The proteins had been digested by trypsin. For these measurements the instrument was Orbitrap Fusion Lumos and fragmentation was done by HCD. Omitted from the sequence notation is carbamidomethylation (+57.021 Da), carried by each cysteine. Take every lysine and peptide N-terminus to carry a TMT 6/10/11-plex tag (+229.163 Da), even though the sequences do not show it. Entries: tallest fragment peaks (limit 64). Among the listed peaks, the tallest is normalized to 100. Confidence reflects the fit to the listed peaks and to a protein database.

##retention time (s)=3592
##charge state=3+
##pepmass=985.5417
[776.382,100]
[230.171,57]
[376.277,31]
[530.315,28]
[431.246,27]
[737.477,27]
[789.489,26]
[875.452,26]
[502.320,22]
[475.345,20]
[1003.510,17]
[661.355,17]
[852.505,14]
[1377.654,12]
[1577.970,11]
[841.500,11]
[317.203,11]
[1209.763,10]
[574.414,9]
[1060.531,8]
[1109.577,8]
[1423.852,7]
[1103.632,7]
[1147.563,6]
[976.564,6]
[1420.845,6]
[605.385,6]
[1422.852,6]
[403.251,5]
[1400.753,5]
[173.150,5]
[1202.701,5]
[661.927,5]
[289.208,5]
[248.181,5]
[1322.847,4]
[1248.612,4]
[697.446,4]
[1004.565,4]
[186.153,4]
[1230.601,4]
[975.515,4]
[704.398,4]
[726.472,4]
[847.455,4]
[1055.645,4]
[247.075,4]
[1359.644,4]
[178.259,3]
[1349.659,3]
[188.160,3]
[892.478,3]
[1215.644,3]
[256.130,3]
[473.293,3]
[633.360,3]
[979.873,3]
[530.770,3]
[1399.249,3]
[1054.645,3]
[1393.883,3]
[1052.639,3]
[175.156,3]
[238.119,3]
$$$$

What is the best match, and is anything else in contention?
- SNVMDVQGSTEPSAIKDYVVK [99%]

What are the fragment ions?
| m/z | ion |
|---|---|
| 776.382 | b5 |
| 230.171 | cleaved tag |
| 376.277 | y1 |
| 530.315 | b3 |
| 431.246 | b2 |
| 737.477 | y4 |
| 789.489 | y10²⁺ |
| 875.452 | b6 |
| 502.320 | a3 |
| 475.345 | y2 |
| 1003.510 | b7 |
| 661.355 | b4 |
| 852.505 | y5 |
| 1377.654 | b11 |
| 1577.970 | y10 |
| 841.500 | int PSAIKD |
| 317.203 | b1 |
| 1209.763 | y6 |
| 574.414 | y3 |
| 1060.531 | b8 |
| 1109.577 | b17²⁺ |
| 1147.563 | b9 |
| 976.564 | y14²⁺ |
| 605.385 | y6²⁺ |
| 403.251 | a2 |
| 661.927 | y7²⁺ |
| 289.208 | a1 |
| 1322.847 | y7 |
| 1248.612 | b10 |
| 697.446 | y8²⁺ |
| 1230.601 | b10-H2O |
| 975.515 | a7 |
| 726.472 | int PSAIK |
| 847.455 | a6 |
| 247.075 | int MD |
| 1359.644 | b11-H2O |
| 1349.659 | a11 |
| 256.130 | int PSA |
| 473.293 | int KD |
| 633.360 | a4 |
| 979.873 | parent-NH3³⁺ |
| 1393.883 | y8 |
| 238.119 | int PSA-H2O |

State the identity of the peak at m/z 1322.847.
m/z 1322.847 corresponds to y7, i.e. the last 7 residues (IKDYVVK), charge 1+.

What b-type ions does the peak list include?
b1, b2, b3, b4, b5, b6, b7, b8, b9, b10, b11 and b17.

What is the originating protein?
Protein disulfide-isomerase (H671_8g19557, A0A061HWS2), residues 1096 to 1116 (shared; other genes: 1).